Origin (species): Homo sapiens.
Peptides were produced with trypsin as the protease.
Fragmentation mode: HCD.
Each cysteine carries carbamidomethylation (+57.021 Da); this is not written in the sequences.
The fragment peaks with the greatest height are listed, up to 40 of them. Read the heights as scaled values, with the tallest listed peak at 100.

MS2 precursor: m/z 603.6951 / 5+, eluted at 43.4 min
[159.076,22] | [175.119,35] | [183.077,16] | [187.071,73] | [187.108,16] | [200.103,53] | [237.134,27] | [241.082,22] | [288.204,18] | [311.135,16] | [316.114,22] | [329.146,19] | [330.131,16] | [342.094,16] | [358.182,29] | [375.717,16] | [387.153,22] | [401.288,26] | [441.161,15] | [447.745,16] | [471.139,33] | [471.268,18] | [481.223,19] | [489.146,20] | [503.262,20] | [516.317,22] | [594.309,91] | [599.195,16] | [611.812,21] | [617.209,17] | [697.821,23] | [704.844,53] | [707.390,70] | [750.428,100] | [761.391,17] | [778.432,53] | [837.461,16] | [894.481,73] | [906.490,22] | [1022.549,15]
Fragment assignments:
750.43	y6
594.31	b5
187.07	int(GE)
894.48	y8
707.39	b6
704.84	y13++
200.10	int(AQ)
778.43	b7
175.12	y1
358.18	int(PM[Oxidation]I)
237.13	b2
401.29	y3
697.82	b12++
387.15	int(QEE)
316.11	int(GEE)
906.49	b8
516.32	y4
159.08	int(GE-CO)
611.81	y11++
489.15	int(EEDD)
503.26	y9-NH3++
481.22	b4
329.15	int(AQE)
471.27	int(PM[Oxidation]IL)
288.20	y2
761.39	y14++
330.13	int(DDV)
837.46	y7
375.72	y6++
447.75	y8++
311.14	int(AQE-H2O)
1022.55	y9
Suggested sequence: VHPM[Oxidation]ILAQEEDDVLGEEAQGSPHDIIR
Assignment confidence: 99%
Mods: oxidation on M4
Elemental formula: C128H204N36O46S
Monoisotopic mass: 3013.4451 Da
Precursor mass error: -2.0 ppm
Explained intensity: 88%
Cleavages seen: 18 of 26
Species: Homo sapiens